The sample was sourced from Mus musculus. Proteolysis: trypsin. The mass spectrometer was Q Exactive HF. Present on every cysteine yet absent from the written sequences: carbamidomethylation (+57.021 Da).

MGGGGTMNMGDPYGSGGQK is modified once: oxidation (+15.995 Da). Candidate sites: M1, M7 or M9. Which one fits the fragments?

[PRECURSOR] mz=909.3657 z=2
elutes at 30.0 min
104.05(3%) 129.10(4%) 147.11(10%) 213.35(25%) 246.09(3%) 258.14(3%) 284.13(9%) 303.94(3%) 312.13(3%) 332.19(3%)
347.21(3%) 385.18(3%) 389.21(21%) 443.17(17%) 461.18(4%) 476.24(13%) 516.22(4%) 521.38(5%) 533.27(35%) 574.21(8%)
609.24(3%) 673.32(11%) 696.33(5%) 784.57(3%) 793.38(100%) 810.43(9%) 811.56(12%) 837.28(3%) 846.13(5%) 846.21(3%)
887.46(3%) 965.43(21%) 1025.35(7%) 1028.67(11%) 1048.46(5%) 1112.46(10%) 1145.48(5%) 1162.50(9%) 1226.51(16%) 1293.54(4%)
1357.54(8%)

The assignment to M9 agrees with y11 at 1112.46 and y12 at 1226.51, while the assignment to M7 does not. For y11 at 1112.46, y12 at 1226.51 and y13 at 1357.54, M9 gives a match and placement on M1 gives none. The residue carrying it is M9: MGGGGTMNM[Oxidation]GDPYGSGGQK.

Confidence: very strong, 99%
Matched peaks:
y1: 147.11
y3: 332.19
y4: 389.21
y5: 476.24
y6: 533.27
y7: 696.33
y8: 793.38
y10: 965.43
y11: 1112.46
y12: 1226.51
y13: 1357.54
b3: 246.09
b6: 461.18
b11: 1025.35
y1-H2O: 129.10
y2-NH3: 258.14
y11-CH4SO: 1048.46
y12-CH4SO: 1162.50
y13-CH4SO: 1293.54
b6-H2O: 443.17
b7-H2O: 574.21
Imm-M: 104.05